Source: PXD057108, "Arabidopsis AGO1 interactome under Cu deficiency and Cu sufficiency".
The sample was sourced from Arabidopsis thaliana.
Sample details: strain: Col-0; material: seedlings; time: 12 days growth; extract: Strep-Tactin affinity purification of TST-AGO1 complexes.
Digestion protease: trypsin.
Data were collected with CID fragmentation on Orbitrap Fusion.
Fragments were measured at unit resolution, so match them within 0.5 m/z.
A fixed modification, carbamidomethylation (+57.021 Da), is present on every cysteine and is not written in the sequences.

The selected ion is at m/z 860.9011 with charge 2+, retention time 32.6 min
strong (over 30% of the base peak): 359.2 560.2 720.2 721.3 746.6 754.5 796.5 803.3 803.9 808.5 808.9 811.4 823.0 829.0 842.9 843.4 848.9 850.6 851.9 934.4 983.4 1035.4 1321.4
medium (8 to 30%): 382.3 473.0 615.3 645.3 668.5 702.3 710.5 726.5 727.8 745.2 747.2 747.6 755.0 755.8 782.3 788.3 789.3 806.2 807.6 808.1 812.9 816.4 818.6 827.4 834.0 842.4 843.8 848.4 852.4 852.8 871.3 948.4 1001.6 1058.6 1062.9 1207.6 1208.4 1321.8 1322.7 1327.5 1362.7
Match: VNSVNGDTTLCSNPSR
Conf.: 0.99
Modifications: only the fixed ones
Formula: C67H113N23O28S
Calculated mass: 1719.7846 Da
Error: +1.8 ppm
Intensity explained: 33%
Cleavages seen: 9 of 15
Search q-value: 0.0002
Protein match: Translation factor GUF1 homolog, chloroplastic (At5g08650, Q9FNM5)
Protein positions: 455-470
Neutral mass: 1719.788 Da
Order not fixed by the main ion series: S3-V4, G6-D7, T9-L10, S12-N13, P14-R16
Assigned peaks: 359.2 -> y3+, 382.3 -> b4-H2O+, 560.2 -> y5+, 720.2 -> y6+, 721.3 -> y6+ 13C, 754.5 -> y14++, 811.4 -> y15++, 816.4 -> y7-NH3+, 851.9 -> parent-H2O++, 871.3 -> b9-NH3+, 934.4 -> y8+, 1001.6 -> b10+, 1035.4 -> y9+, 1207.6 -> y11+, 1208.4 -> y11+ 13C, 1321.4 -> y12+, 1362.7 -> b13+